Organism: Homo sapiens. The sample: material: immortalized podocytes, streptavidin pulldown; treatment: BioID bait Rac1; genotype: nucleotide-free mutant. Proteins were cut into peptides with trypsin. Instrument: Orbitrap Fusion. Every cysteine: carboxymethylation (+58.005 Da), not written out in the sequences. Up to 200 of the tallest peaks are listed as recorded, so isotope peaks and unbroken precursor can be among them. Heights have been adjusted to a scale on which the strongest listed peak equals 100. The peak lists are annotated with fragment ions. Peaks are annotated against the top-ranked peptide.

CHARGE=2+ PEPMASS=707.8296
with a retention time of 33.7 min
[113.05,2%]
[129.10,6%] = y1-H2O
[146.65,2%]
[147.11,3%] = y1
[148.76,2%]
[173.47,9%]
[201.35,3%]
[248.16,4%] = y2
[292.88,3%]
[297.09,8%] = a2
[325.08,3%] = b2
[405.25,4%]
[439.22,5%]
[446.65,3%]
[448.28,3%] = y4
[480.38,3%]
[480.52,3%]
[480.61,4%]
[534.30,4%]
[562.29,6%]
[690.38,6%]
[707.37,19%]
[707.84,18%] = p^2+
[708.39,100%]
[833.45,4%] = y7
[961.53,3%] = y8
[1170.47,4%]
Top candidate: CYEKEQQTVTK (high)
Elemental formula: C59H95N15O23S
Theoretical neutral mass: 1413.6446 Da
Mass error: +0.0 ppm
Backbone bonds with an ion: 6 of 10
Protein match: Uveal autoantigen with coiled-coil domains and ankyrin repeats (UACA, Q9BZF9)
Protein positions: 1141-1151
Species: Homo sapiens
Order not fixed by the main ion series: C1-Y2, E5-Q7, T8-V9